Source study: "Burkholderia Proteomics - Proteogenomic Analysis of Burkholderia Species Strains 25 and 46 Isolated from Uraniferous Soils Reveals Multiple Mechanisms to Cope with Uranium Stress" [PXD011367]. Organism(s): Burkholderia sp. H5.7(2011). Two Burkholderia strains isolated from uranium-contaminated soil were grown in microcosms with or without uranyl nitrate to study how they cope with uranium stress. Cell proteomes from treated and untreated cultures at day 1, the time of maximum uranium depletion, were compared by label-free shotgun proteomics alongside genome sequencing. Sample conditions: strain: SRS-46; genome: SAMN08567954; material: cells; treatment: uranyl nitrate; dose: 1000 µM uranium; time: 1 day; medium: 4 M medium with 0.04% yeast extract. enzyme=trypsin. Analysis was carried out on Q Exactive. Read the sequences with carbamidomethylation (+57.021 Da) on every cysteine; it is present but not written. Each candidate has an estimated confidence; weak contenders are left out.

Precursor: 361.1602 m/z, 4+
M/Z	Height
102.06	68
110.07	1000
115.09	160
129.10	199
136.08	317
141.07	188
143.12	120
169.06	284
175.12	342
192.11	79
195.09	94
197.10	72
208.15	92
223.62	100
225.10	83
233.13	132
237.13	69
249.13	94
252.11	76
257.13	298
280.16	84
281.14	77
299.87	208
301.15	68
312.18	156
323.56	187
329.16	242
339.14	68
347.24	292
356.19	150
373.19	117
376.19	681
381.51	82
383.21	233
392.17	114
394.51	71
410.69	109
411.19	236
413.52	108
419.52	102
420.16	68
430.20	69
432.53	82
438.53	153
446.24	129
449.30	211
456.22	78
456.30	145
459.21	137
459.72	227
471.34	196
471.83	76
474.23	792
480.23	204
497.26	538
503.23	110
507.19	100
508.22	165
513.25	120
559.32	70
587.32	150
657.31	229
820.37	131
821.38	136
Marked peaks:
mz,ion
175.12,y1+
376.19,y4+
513.25,y5+
257.13,y5++
657.31,y7+
329.16,y7++
820.37,y8+
410.69,y8++
459.21,y9++
169.06,b2-H2O+
420.16,b5-H2O+
507.19,b6-H2O+
102.06,a1+
252.11,internal-GGH
339.14,internal-GGHS
110.07,imm(H)
136.08,imm(Y)
821.38,y8+ isotope
Best candidate: EGGGHSPYGSHGGSR (0.90)
Chemical formula: C58H84N22O22 | Calculated mass: 1440.6131 Da | Error: -0.9 ppm | Matched intensity: 38% | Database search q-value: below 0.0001 | Neutral mass: 1440.612 Da